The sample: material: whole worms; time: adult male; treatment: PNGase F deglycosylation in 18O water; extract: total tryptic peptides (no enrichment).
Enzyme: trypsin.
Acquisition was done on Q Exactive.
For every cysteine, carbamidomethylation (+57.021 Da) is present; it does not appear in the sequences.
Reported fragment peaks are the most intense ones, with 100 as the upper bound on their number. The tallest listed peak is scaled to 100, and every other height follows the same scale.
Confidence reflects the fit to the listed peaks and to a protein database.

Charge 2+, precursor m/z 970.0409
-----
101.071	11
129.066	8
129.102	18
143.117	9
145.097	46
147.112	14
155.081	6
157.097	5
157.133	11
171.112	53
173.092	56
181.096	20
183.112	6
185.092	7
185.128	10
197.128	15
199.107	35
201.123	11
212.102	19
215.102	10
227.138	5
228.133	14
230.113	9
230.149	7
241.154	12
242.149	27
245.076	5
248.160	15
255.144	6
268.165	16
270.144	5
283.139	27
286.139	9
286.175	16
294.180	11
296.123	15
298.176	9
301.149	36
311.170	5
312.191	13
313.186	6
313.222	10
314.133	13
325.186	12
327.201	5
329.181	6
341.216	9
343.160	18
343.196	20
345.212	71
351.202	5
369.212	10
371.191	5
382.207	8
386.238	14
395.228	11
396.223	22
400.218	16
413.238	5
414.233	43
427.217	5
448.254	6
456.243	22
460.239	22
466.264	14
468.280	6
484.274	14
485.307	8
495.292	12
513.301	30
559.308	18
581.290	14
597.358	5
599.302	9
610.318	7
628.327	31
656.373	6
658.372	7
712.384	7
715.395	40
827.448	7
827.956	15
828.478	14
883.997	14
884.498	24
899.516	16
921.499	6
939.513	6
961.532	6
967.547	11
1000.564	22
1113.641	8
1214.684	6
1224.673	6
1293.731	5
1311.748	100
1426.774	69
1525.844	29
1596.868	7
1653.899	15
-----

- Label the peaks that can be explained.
  y1 147.112, y2 248.160, y3 345.212, y4 460.239, y5 559.308, y6 658.372, y7 715.395, y8 828.478, y9 899.516, y10 1000.564, y11 1113.641, y12 1214.684, y13 1311.748, y13²⁺ 656.373, y14 1426.774, y15 1525.844, y16 1596.868, y17 1653.899, y17²⁺ 827.448, y18²⁺ 883.997, b2 173.092, b3 286.175, b4 343.196, b5 414.233, b6 513.301, b7 628.327, b10 939.513, b13 1224.673, y1-H2O 129.102, y2-H2O 230.149, y3-H2O 327.201, y13-H2O 1293.731, b2-H2O 155.081, b3-H2O 268.165, b4-H2O 325.186, b5-H2O 396.223, b6-H2O 495.292, b7-H2O 610.318, b10-H2O 921.499, a2 145.097, a5 386.238, a6 485.307, precursor-NH3²⁺ 961.532, int(GA-CO) 101.071, int(GA) 129.066, int(IG-CO) 143.117, int(GV) 157.097, int(AI-CO) 157.133, int(IG) 171.112, int(PT-H2O) 181.096, int(AI) 185.128, int(PT) 199.107, int(VD) 215.102, int(GAV) 228.133, int(AIG) 242.149, int(AVD) 286.139, int(PTL-H2O) 294.180, int(DPT-H2O) 296.123, int(PTL) 312.191, int(AIGA) 313.186, int(DPT) 314.133, int(IGAV) 341.216, int(GAVD) 343.160, int(GVVD) 371.191, int(PTLT) 413.238, int(DPTL) 427.217, int(PTLTA) 484.274, int(PTLTAI) 597.358, y18²⁺ M+1 884.498

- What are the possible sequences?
  TAIGAVDPTLTAIGVVDPTK
Estimated probability: 0.99

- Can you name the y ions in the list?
  y1, y2, y3, y4, y5, y6, y7, y8, y9, y10, y11, y12, y13, y14, y15, y16, y17 and y18.

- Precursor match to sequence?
  The error is -0.1 ppm relative to the theoretical m/z of 970.0410.

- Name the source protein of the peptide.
  Bm10819 (Bm10819, A0A0J9Y1N4), residues 118 to 137 (not unique: other genes encoding it, 1).